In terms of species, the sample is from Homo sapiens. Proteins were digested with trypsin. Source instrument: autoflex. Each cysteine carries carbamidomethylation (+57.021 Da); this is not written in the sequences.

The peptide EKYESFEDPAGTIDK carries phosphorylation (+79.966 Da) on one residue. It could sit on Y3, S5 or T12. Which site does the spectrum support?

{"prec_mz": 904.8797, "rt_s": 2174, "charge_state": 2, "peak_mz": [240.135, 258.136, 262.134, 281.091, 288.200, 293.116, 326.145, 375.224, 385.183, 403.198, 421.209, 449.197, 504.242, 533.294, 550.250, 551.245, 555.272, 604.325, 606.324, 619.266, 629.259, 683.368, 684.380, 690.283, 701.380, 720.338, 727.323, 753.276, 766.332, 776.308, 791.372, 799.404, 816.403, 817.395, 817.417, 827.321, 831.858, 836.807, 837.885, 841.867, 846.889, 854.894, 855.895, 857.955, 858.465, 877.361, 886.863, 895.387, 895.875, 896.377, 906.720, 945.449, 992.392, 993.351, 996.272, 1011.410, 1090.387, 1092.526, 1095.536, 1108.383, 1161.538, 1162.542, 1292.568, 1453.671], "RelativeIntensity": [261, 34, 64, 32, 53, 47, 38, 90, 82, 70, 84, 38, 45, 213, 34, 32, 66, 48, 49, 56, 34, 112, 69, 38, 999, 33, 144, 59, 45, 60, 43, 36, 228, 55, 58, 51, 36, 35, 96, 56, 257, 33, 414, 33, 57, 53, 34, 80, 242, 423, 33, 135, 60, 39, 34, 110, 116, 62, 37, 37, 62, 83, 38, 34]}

S5 is the site: EKYES[Phospho]FEDPAGTIDK. Take b3 at 421.209 and b4 at 550.250: this evidence fits S5 and not Y3. A modification at S5 accounts for y5 at 533.294, y7 at 701.380 and y8 at 816.403, whereas one at T12 does not.

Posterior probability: 99%
Interpreted peaks:
mz,ion
240.135,b2-H2O
375.224,y3
403.198,b3-H2O
421.209,b3
533.294,y5
550.250,b4
555.272,int PAGTID
604.325,y6
619.266,b5-H3PO4
683.368,y7-H2O
701.380,y7
727.323,y13-H3PO4 2+
766.332,b6-H3PO4
776.308,y13 2+
791.372,y14-H3PO4 2+
816.403,y8
831.858,y14-NH3 2+
855.895,precursor-H3PO4 2+
895.387,b7-H3PO4
895.875,precursor-H2O 2+
896.377,precursor-NH3 2+
945.449,y9
993.351,b7
1090.387,b8-H2O
1092.526,y10
1108.383,b8
1161.538,y11-H3PO4
1162.542,y11-H3PO4 13C
1453.671,y13-H3PO4